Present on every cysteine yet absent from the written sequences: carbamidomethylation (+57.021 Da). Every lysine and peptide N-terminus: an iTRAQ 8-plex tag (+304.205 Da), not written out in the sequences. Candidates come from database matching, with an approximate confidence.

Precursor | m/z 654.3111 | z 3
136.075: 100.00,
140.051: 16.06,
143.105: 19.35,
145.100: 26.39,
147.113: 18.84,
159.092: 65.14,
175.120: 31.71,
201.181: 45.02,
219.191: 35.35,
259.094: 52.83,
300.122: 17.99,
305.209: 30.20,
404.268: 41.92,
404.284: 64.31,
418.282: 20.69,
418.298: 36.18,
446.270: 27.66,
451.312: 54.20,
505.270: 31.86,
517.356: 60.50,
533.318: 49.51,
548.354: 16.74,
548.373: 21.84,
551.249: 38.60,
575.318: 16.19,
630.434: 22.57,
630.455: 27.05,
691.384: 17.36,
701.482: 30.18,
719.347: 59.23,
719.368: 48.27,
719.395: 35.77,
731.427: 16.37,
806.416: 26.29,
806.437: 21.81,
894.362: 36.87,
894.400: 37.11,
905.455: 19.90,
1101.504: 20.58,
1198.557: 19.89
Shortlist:
* LDTGN(+0.98)YSWGSEAVTR	very likely, 95%
Elemental formula: C78[13C]7H129N22[15N]O30 | Monoisotopic mass: 1959.9481 Da | Share of listed intensity explained: 34% | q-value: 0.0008
Ion assignments: immonium Y = 136.08, immonium W = 159.09, b2+ = 533.32, y7+ = 719.37, b1+ = 418.30, y1+ = 175.12, intact tag = 305.21, y4+ = 446.27, b5+ = 806.42, y8+ = 905.46, b4+ = 691.38, y5+ = 575.32

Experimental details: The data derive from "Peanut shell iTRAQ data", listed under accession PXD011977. Sample: Arachis hypogaea. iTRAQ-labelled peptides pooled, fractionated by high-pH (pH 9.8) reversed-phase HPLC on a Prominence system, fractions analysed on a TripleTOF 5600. Experimental condition: run type: fraction series; material: shell; extract: high-pH reversed-phase peptide fraction; itraq channels: mixed treatment conditions. Enzymatic digestion was performed using trypsin. Measurements were performed with TripleTOF 5600 as the instrument.